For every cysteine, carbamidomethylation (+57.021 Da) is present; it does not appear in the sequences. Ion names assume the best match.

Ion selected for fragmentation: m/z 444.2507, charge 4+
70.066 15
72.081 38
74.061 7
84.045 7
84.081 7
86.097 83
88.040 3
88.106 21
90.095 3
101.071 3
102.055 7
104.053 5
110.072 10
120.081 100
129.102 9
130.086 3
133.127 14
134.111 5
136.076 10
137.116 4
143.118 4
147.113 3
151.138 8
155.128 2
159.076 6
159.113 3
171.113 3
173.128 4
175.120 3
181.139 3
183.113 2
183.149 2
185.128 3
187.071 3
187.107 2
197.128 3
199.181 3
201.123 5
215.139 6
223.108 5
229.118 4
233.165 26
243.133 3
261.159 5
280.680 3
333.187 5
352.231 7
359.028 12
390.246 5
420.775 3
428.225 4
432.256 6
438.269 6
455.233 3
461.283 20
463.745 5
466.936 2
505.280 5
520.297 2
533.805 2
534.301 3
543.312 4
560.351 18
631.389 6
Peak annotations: 147.113 y1+, 74.061 y1++, 390.246 y3+, 461.283 y4+, 560.351 y5+, 280.680 y5++, 631.389 y6+, 466.936 y13+++, 505.280 y14+++, 261.159 b2+, 129.102 y1-H2O+, 130.086 y1-NH3+, 233.165 a2+, 143.118 internal-AV-CO, 159.076 internal-AS, 171.113 internal-AV, 187.071 internal-DA, 201.123 internal-LD-CO, 229.118 internal-LD, 72.081 immonium V, 84.081 immonium K-NH3, 86.097 immonium L/I, 88.040 immonium D, 110.072 immonium H, 120.081 immonium F
Call: FLDAGHKLNFAVASRK (90%)
Formula: C81H128N24O21 | Precursor error: +2.9 ppm | Intensity explained: 65% | Source protein: Protein disulfide-isomerase A3 (PDIA3, P30101) | Protein positions: 290-305 | Taxon: Homo sapiens | Residues whose order the peaks leave open: F1-L2, A4-F10, S14-R15

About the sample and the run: Sample from Homo sapiens. The sample: strain: U2OS; material: cells; method: SILAC labelling, Q Exactive. Protease for the digest: trypsin. Fragmentation was done with HCD.